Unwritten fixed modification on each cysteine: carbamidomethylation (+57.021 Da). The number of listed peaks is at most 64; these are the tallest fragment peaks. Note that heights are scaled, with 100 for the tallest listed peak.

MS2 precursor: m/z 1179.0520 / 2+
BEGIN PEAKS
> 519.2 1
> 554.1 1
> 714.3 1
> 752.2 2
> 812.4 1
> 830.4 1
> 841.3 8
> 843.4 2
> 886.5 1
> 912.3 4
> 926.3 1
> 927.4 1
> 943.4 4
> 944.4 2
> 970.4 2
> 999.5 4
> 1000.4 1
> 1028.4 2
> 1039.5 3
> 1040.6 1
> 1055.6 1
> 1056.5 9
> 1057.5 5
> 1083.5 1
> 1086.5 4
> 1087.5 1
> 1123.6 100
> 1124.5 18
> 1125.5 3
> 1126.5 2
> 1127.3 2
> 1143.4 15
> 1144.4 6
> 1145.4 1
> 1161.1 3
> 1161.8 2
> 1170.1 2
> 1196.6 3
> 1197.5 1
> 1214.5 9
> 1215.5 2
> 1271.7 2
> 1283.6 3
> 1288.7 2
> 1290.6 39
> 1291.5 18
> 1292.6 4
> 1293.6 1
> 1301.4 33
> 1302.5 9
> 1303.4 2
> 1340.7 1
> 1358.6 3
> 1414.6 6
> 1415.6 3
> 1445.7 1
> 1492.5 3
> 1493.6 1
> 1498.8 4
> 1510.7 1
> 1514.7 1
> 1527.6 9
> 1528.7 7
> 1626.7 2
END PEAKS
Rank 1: AVAENDMVLISAGSSAGTEDYTR [firm]
Modifications: none
Error: +1.8 ppm
Share of listed intensity explained: 40%
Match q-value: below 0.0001
Neutral mass: 2356.089 Da
Order not shown by the fragments: A1-V8, S11-A12, G17-R23
Fragment ions: 841.3 y7+ | 912.3 y8+ | 943.4 b9+ | 944.4 b9+ iso1 | 999.5 y9+ | 1000.4 y9+ iso1 | 1039.5 b10-NH3+ | 1040.6 b10-NH3+ iso1 | 1056.5 b10+ | 1057.5 b10+ iso1 | 1086.5 y10+ | 1087.5 y10+ iso1 | 1143.4 y11+ | 1144.4 y11+ iso1 | 1196.6 b12-H2O+ | 1214.5 b12+ or y12+ | 1283.6 y13-H2O+ | 1301.4 y13+ | 1302.5 y13+ iso1 | 1358.6 b14+ | 1414.6 y14+ | 1415.6 y14+ iso1 | 1445.7 b15+ | 1498.8 b16-H2O+ | 1527.6 y15+ | 1528.7 y15+ iso1

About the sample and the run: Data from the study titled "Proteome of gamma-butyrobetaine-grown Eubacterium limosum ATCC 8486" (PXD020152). The sample was obtained from Eubacterium limosum. Recorded for this sample: strain: ATCC 8486; genome: CP019962.1; material: cells; treatment: gamma-butyrobetaine as growth substrate; dose: 50 mM; medium: defined anaerobic low salt medium. The protein sample was treated with trypsin for digestion. What were the spectra measured on? Orbitrap Fusion. Low-resolution MS/MS; allow 0.5 m/z on fragment masses.